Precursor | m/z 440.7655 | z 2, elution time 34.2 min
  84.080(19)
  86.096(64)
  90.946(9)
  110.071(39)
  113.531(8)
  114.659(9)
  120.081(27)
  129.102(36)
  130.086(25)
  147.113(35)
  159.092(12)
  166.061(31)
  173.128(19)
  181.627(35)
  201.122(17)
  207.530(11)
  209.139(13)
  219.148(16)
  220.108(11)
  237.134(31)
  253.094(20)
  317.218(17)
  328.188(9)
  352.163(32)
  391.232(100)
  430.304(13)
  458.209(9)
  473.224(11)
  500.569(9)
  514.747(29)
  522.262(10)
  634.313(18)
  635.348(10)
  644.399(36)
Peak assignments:
y1	147.113
y3	317.218
y4	430.304
y6	644.399
y7++	391.232
b2	237.134
b3	352.163
y1-H2O	129.102
y1-NH3	130.086
a2	209.139
internal-HD	253.094
internal-DVL	328.188
imm(K-NH3)	84.080
imm(L/I)	86.096
imm(H)	110.071
Best hit: VHDVLGLK
Posterior probability: 0.99
Elemental formula: C40H69N11O11
Precursor error: -1.5 ppm
Bonds covered: 6 of 7
Precursor neutral mass: 879.516 Da
Cleavage: one end was not made by the enzyme
Order not fixed by the main ion series: G6-L7

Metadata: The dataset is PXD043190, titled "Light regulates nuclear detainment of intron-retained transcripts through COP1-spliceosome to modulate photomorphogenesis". The material is from Arabidopsis thaliana. Sample conditions: genotype: DCS2 overexpression (YFP tag); treatment: immunoprecipitation bait DCS2 (YFP tag). The proteins were cleaved with trypsin. The peptide ions were fragmented by HCD; the mass spectrometer was Orbitrap Fusion.